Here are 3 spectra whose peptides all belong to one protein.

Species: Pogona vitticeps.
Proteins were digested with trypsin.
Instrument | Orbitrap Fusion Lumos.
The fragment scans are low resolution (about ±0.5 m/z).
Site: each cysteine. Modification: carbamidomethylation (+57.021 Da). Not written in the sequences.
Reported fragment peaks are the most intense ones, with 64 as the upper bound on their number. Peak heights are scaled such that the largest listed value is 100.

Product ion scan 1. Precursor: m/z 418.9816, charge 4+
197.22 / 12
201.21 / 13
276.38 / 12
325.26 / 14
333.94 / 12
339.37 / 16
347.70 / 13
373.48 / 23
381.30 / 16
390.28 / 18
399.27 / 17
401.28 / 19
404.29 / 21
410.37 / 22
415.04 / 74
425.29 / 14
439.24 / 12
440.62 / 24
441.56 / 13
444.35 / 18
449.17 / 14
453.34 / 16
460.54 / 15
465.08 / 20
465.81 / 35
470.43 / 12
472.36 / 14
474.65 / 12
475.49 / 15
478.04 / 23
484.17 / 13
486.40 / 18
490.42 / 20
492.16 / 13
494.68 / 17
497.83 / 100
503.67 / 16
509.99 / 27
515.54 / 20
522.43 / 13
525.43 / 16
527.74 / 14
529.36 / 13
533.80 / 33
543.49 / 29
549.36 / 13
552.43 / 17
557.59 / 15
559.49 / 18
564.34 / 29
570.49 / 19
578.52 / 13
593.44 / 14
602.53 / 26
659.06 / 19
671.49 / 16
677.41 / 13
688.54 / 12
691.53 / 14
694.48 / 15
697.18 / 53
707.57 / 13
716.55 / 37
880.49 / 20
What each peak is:
404.29: y4+
564.34: y5+
390.28: y7++
880.49: y8+
490.42: y9++
602.53: y11++
659.06: y12++
716.55: y13++
470.43: b4+
694.48: b6+
453.34: b4-NH3+
677.41: b6-NH3+
707.57: b13++ or y13-H2O++
Assignment: KIDLSHVTSKCGSLK
Probability correct: 99%

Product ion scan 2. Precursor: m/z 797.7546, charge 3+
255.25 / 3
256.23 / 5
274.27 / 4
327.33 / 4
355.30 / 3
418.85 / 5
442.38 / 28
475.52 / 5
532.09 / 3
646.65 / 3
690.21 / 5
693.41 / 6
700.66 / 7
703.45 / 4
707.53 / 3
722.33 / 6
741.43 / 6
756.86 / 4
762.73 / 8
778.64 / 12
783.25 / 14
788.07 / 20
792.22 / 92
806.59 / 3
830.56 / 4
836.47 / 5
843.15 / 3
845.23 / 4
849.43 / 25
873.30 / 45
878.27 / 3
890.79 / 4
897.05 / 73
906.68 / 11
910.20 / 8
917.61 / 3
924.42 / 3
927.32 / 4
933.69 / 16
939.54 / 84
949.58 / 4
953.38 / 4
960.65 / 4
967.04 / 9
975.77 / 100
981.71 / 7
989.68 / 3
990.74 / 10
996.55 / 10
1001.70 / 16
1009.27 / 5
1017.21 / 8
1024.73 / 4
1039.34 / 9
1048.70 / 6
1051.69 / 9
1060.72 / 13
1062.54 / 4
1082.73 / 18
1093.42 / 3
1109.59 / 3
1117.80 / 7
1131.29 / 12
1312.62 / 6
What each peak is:
703.45: y7+
778.64: y15++
843.15: y16++
975.77: y19++
1082.73: y21++
327.33: b3+
442.38: b4+
836.47: b8+
418.85: b8++
949.58: b9+
1062.54: b10+
845.23: b16++
981.71: b19++
1017.21: b20++
1060.72: b21++
996.55: y10-NH3+
1051.69: b21-H2O++
Assignment: ARVDHGAEIITQSPGRSSVASPR
Probability correct: 99%

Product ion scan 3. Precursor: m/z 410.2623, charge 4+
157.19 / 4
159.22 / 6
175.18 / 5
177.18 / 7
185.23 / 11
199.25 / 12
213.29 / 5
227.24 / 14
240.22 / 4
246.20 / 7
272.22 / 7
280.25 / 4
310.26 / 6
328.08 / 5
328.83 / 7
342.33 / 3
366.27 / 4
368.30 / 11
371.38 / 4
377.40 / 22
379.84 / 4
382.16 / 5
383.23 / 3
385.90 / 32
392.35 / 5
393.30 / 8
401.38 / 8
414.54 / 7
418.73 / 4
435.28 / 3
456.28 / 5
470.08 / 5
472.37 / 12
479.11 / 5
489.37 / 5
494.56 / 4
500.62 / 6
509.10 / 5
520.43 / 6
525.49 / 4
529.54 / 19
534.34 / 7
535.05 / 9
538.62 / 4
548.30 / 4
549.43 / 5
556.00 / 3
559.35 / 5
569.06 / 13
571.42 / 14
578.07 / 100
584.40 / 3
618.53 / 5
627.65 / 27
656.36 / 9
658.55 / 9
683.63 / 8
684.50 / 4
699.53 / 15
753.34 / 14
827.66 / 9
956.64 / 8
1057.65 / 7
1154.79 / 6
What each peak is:
175.18: y1+
401.38: y3+
472.37: y4+
571.42: y5+
699.53: y6+
827.66: y7+
414.54: y7++
956.64: y8+
479.11: y8++
1057.65: y9+
529.54: y9++
1154.79: y10+
578.07: y10++
385.90: y10+++
627.65: y11++
159.22: b2+
272.22: b3+
534.34: b10++
157.19: y1-H2O+
569.06: y10-H2O++
368.30: b4-NH3+
Assignment: SAILVPTEKKVAIIR
Probability correct: 99%

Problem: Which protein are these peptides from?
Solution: Microtubule-associated protein (MAP2, A0A6J0SJ26).